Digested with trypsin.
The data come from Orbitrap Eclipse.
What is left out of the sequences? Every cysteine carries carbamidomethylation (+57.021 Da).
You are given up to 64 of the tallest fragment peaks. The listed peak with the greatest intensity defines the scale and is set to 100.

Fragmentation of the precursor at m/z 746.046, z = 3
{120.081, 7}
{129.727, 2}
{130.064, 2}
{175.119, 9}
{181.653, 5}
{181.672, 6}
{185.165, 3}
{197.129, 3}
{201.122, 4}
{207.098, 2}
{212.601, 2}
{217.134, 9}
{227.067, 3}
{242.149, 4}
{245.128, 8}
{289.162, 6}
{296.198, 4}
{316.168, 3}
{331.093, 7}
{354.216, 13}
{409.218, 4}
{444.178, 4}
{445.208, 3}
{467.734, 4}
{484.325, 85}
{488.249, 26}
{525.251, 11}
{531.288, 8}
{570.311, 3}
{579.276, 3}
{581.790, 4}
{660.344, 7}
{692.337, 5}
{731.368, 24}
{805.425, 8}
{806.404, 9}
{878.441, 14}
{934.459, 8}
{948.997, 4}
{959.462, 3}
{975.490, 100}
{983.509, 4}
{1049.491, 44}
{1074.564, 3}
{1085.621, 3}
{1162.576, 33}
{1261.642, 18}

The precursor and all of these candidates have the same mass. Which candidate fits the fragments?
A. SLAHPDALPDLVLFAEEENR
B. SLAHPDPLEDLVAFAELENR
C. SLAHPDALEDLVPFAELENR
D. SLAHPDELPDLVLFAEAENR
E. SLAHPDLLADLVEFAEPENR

Best fit: C

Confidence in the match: 99%
Annotated peaks: 975.490: y8 | 1049.491: b10 | 1162.576: b11 | 488.249: y8^2 | 731.368: y6 | 1261.642: b12 | 878.441: y7 | 525.251: b10^2 | 175.119: y1 | 217.134: int. PF-CO | 934.459: b9 | 805.425: b8 | 531.288: y4 | 245.128: int. PF | 120.081: imm F | 289.162: y2 | 692.337: b7 | 409.218: b4 | 581.790: b11^2 | 467.734: b9^2 | 201.122: b2 | 197.129: int. VP | 1074.564: y9 | 445.208: int. PFAE | 316.168: int. PFA